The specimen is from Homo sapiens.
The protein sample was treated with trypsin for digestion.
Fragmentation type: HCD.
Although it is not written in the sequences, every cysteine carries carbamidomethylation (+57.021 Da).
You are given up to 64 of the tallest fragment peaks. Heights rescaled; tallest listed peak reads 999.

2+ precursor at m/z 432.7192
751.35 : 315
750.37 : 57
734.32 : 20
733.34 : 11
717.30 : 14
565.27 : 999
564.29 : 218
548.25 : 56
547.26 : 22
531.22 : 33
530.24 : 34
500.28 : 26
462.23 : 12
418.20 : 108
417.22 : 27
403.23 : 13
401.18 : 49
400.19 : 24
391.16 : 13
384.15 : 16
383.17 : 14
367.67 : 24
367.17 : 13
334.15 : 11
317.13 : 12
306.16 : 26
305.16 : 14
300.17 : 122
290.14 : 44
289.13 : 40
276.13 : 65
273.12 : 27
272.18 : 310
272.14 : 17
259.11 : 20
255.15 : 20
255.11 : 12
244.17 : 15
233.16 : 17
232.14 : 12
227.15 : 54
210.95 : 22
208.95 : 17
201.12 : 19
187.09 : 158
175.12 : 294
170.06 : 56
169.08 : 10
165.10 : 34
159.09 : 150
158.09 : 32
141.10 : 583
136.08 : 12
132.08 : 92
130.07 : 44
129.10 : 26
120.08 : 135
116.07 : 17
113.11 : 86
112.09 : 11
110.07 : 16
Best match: IWFQN[Deamidated]R
How sure: highly likely, 85%
PTMs: deamidation on N5
Formula: C41H57N11O10
Bond coverage: 5 of 5
Residues whose order the peaks leave open: none
Ion assignments:
y(1)	175.12
y(2)	290.14
y(3)	418.20
y(4)	565.27
y(5)	751.35
b(2)	300.17
y(1)-NH3	158.09
y(2)-H2O	272.14
y(2)-NH3	273.12
y(3)-H2O	400.19
y(3)-NH3	401.18
y(4)-H2O	547.26
y(4)-NH3	548.25
y(5)-NH3	734.32
y(5)-NH3++	367.67
a(2)	272.18
int(FQ)	276.13
int(WF-CO)	306.16
int(WF)	334.15
int(FQN[Deamidated])	391.16
imm R-NH3	112.09
imm F	120.08
imm W	159.09